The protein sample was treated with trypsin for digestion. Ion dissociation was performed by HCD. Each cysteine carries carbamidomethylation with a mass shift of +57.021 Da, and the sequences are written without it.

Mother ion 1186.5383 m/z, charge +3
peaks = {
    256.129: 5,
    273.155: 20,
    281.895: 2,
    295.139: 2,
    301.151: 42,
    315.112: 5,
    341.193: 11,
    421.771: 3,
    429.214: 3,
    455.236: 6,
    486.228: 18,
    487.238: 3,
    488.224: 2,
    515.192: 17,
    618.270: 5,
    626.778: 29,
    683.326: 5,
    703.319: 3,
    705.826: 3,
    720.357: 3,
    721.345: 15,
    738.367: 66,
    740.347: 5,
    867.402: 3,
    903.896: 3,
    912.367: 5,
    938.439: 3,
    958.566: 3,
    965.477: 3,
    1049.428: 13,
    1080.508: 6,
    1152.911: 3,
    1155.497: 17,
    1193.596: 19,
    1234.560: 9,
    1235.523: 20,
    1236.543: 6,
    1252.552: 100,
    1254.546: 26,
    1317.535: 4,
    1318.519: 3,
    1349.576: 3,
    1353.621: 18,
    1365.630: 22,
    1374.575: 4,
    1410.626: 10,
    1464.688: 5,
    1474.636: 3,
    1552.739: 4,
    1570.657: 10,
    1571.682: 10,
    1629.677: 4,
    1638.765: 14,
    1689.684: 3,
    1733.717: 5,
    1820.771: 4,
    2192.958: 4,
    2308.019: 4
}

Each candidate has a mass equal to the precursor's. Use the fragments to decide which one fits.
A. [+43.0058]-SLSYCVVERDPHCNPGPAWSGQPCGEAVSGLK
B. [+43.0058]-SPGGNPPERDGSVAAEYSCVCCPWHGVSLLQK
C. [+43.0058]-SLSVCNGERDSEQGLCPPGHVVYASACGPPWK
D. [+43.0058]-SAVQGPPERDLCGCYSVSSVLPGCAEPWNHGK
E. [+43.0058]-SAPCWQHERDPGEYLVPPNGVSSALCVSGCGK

Which one? D, [+43.0058]-SAVQGPPERDLCGCYSVSSVLPGCAEPWNHGK. Matched b and y fragment ions: 3 for A, 0 for B, 1 for C, 25 for D and 0 for E.

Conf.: almost certain
Assignments: a3 (273.16); b3 (301.15); PGC internal (315.11); y3 (341.19); b4 (429.21); y4 (455.24); b5 (486.23); PGCAE internal (515.19); y11-NH3++ (618.27); y11++ (626.78); y12++ (683.33); b13++ (705.83); y6-NH3 (721.35); y6 (738.37); y7 (867.40); y8 (938.44); b9 (965.48); b10 (1080.51); y10 (1155.50); b11 (1193.60); y11-H2O (1234.56); y11-NH3 (1235.52); y11 (1252.55); b12 (1353.62); y12 (1365.63); b13 (1410.63); y13 (1464.69); b14 (1570.66); y15 (1638.77); b15 (1733.72); b16 (1820.77); b20 (2192.96)